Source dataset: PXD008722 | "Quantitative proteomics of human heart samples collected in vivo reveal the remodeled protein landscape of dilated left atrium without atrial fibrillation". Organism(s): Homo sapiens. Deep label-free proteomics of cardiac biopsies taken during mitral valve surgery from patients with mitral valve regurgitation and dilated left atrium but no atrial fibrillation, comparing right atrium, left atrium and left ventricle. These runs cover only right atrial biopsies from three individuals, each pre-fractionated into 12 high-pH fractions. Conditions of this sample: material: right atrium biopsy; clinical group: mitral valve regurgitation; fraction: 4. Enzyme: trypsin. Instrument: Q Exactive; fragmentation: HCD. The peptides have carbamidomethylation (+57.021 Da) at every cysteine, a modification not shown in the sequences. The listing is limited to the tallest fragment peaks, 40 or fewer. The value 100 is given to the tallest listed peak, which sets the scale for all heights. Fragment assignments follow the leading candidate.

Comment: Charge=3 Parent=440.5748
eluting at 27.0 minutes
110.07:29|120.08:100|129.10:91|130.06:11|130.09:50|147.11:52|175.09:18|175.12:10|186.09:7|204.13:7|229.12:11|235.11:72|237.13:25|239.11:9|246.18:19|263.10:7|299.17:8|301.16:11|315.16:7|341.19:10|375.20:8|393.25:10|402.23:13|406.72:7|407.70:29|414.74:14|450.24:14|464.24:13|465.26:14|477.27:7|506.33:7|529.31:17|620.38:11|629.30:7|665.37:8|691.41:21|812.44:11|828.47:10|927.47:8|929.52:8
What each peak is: 147.11 = y(1) | 246.18 = y(2) | 393.25 = y(3) | 506.33 = y(4) | 620.38 = y(5) | 691.41 = y(6) | 828.47 = y(7) | 414.74 = y(7)++ | 929.52 = y(8) | 465.26 = y(8)++ | 529.31 = y(9)++ | 402.23 = y(10)+++ | 263.10 = b(2) | 629.30 = b(5) | 315.16 = b(5)++ | 407.70 = b(7)++ | 927.47 = b(8) | 464.24 = b(8)++ | 129.10 = y(1)-H2O | 130.09 = y(1)-NH3 | 235.11 = a(2) | 186.09 = int. AN | 239.11 = int. TH | 299.17 = int. ANL | 375.20 = int. NLF | 110.07 = immonium H | 120.08 = immonium F
Peptide candidates:
1. DFKTHANLFVK (confident, 99%)
Modified residues: none
Chemical formula: C62H94N16O16
Calculated monoisotopic mass: 1318.7034 Da
Matched intensity: 81%
Bond coverage: 10 of 10
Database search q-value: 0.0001
Residues the ladder does not order: none